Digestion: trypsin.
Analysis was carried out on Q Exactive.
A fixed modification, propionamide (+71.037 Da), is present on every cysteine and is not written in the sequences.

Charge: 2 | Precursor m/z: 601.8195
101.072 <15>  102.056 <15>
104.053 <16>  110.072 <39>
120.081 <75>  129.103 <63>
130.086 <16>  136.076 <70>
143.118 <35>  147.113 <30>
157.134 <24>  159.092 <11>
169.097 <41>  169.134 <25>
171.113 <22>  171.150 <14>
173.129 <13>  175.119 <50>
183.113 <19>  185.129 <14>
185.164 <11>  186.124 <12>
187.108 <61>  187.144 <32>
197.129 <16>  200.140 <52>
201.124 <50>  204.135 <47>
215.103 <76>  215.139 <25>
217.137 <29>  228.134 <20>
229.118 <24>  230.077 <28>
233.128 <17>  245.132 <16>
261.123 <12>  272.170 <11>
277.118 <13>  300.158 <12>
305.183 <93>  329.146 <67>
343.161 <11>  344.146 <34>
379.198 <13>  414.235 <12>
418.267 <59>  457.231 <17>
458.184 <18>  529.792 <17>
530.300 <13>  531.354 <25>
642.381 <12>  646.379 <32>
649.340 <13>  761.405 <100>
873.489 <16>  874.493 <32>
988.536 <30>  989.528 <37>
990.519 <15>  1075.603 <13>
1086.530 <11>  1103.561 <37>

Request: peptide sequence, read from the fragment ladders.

At charge 2+, a precursor m/z of 601.8195 gives a neutral mass of 1201.624 Da.

From a start of water plus a proton (19.018), the y ions read from the C-terminal end:
y1 147.113: +128.095 = K
y2 204.135: +57.022 = G
y3 305.183: +101.048 = T
y4 418.267: +113.084 = L/I
y5 531.354: +113.087 = L/I
y6 646.379: +115.025 = D
y7 761.405: +115.026 = D
y8 874.493: +113.088 = L/I
y9 988.536: +114.043 = N
y10 1103.561: +115.025 = D
Interval from the last y ion to the full peptide (MH+): 99.07 = V

In the b series, reading runs from the N-terminus and begins at a proton (1.007):
b2 215.103: +214.096 = a gap, perhaps D + V
b3 329.146: +114.043 = N

Assigned peptide VDNIDDILTGK, theoretical mass 1201.619 Da. Telling L from I takes more than these masses.

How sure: 99%
Labelled peaks:
| m/z | ion |
|---|---|
| 147.113 | y1 +K |
| 204.135 | y2 +G |
| 305.183 | y3 +T |
| 418.267 | y4 +L |
| 531.354 | y5 +I |
| 646.379 | y6 +D |
| 761.405 | y7 +D |
| 874.493 | y8 +I |
| 988.536 | y9 +N |
| 1103.561 | y10 +D |
| 215.103 | b2 +VD |
| 329.146 | b3 +N |
| 129.103 | y1-18 |
| 130.086 | y1-17 |
| 186.124 | y2-18 |
| 1086.530 | y10-17 |
| 187.108 | a2 |
| 343.161 | int DNI |
| 344.146 | int IDD |
| 457.231 | int IDDI |